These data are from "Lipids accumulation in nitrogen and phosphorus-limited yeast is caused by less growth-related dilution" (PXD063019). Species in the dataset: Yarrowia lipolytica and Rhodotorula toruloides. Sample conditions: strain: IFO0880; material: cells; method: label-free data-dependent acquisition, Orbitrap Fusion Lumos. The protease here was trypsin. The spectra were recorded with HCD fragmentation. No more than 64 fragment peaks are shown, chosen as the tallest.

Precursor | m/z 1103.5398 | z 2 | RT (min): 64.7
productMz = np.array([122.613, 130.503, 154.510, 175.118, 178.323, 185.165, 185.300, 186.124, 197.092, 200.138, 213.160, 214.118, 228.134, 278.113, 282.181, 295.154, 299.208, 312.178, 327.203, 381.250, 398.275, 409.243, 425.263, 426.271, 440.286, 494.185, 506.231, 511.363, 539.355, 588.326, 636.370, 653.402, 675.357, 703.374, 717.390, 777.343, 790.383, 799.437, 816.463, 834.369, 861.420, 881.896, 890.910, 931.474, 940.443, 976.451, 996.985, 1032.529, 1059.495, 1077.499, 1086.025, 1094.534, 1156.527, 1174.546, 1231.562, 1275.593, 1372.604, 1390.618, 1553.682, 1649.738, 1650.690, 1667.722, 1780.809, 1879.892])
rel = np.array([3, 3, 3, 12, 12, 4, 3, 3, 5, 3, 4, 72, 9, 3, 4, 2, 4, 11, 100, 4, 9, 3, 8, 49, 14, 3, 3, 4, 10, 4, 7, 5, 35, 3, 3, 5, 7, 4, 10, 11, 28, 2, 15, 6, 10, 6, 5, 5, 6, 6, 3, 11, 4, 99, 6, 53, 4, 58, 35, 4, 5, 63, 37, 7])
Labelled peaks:
mz,ion
175.118,y1
185.165,internal-IV-CO
186.124,a2
197.092,b2-NH3
200.138,internal-NI-CO
213.160,internal-IV
214.118,b2
228.134,internal-NI
278.113,internal-NY
295.154,y2-NH3
299.208,a3
312.178,y2
327.203,b3
398.275,a4
409.243,b4-NH3
425.263,y3
426.271,b4
440.286,internal-NIVI
494.185,internal-NYDT
511.363,a5
539.355,b5
588.326,y4
636.370,b6-NH3
653.402,b6
675.357,y5
777.343,y13²⁺
790.383,y6
799.437,b7-NH3
816.463,b7
834.369,y14²⁺
861.420,y7
881.896,y15-H2O²⁺
890.910,y15²⁺
940.443,y16²⁺
976.451,y8
996.985,y17²⁺
1032.529,b9
1059.495,y9-H2O
1077.499,y9
1094.534,parent-H2O²⁺
1156.527,y10-H2O
1174.546,y10
1275.593,y11
1372.604,y12-H2O
1390.618,y12
1553.682,y13
1650.690,y14-NH3
1667.722,y14
1780.809,y15
1879.892,y16
Putative IDs:
  VNIVINYDTPTDADSYLHR - near certain, 99%
Chemical formula: C97H148N26O33; Calculated monoisotopic mass: 2205.0702 Da; Intensity explained: 93%; Measured neutral mass: 2205.065 Da; Order taken from the database: V1-N2